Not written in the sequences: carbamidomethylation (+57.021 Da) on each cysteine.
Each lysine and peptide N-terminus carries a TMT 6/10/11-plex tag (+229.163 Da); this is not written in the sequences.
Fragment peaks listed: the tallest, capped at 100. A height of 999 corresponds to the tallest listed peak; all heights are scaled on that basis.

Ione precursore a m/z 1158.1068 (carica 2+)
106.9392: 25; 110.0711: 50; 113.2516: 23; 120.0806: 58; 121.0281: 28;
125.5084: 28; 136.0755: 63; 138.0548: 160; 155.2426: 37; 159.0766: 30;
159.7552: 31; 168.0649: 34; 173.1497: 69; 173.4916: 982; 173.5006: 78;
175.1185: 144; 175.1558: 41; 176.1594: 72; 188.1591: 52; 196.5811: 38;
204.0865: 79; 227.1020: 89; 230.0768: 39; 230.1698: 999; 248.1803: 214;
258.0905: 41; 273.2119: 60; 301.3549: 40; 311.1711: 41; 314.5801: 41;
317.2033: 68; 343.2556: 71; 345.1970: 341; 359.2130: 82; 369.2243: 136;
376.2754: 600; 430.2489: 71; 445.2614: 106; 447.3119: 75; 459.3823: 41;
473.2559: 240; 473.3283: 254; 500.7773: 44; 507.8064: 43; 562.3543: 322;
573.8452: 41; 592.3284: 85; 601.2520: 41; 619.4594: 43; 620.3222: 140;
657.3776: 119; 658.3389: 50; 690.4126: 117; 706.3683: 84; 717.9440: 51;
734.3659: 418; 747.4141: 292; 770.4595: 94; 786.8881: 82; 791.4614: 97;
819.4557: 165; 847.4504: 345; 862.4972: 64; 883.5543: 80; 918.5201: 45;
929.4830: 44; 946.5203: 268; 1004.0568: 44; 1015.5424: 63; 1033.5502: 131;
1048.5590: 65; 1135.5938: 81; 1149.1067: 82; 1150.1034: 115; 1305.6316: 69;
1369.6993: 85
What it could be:
* DQFNLVSFSGEATQWK [very high]
Mods: only the fixed ones
Formula: C100[13C]8H161N23[15N]2O31
Calculated monoisotopic mass: 2314.1999 Da
Mass error: -0.4 ppm
Matched intensity: 52%
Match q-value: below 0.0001
Interpreted peaks:
230.1698 intact tag
376.2754 y1
734.3659 b4
847.4504 b5
345.1970 b1
562.3543 y2
946.5203 b6
473.2559 b2
819.4557 a5
620.3222 b3
1033.5502 b7
690.4126 y3
445.2614 a2
791.4614 y4
1369.6993 y10
592.3284 a3
706.3683 a4
1149.1067 precursor-H2O++
1135.5938 y8
317.2033 a1
1048.5590 y7
862.4972 y5
1015.5424 b7-H2O
120.0806 imm. F
918.5201 a6

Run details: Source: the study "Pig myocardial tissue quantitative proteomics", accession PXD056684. The sample comes from Sus scrofa domesticus. Myocardial proteins were digested with trypsin on 30K filters and labelled with TMT10plex. Peptides were separated on a 50 cm C18 nano-column with a 300 min gradient and analysed on an Orbitrap Fusion by DDA with HCD fragmentation. Sample conditions: strain: Large White; material: myocardial tissue. The protease used was trypsin. Setup: Orbitrap Fusion, HCD.